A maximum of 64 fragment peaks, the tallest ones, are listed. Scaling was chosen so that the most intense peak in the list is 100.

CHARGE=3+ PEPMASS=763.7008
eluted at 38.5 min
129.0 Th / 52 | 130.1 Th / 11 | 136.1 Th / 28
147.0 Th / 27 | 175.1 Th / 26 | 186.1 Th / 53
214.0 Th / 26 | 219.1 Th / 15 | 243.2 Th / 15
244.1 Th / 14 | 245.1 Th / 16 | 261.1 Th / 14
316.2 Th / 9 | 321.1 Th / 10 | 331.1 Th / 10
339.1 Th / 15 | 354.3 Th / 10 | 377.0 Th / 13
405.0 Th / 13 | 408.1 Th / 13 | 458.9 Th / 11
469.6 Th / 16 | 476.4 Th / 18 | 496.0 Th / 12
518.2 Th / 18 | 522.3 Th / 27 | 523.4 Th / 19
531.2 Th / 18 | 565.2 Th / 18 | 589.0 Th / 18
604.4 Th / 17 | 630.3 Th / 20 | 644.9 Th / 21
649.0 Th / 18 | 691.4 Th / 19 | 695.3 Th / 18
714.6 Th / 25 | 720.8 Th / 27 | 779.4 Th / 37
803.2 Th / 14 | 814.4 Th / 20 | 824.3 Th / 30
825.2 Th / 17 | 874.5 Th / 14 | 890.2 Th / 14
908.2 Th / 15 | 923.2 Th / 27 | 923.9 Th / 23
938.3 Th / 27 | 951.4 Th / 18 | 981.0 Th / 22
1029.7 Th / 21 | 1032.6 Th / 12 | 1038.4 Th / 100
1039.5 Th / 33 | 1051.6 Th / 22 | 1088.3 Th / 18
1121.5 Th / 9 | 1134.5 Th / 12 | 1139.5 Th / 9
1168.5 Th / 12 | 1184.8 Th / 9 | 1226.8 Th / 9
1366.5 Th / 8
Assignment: NVDDGTSDRQYSHALVAGIDR (fairly high)
Modified residues: none
Calculated mass: 2288.0782 Da
Precursor error: +1.1 ppm
Bonds covered: 9 of 20
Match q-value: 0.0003
Observed mass: 2288.081 Da
Order not fixed by the main ion series: N1-V2, G5-D8, R9-S12, A14-L15, A17-D20
Fragment ions:
| m/z | ion |
|---|---|
| 175.1 | y1 |
| 186.1 | a2 |
| 214.0 | b2 |
| 496.0 | y13³⁺ |
| 531.2 | y5 |
| 630.3 | y6 |
| 814.4 | y8 |
| 923.9 | y17²⁺ |
| 951.4 | y9 |
| 981.0 | y18²⁺ |
| 1038.4 | y10 or y19²⁺ |
| 1088.3 | b10 or y20²⁺ |

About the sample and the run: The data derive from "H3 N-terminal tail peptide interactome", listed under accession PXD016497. The sample analysed here came from Xenopus laevis. Sample details: material: egg extract; extract: biotinylated H3.3 N-terminal tail peptide pull-down, streptavidin beads. Digestion protease: trypsin. The instrument was Orbitrap Fusion, and the fragmentation method was HCD. Fragments were measured at unit resolution, so match them within 0.5 m/z.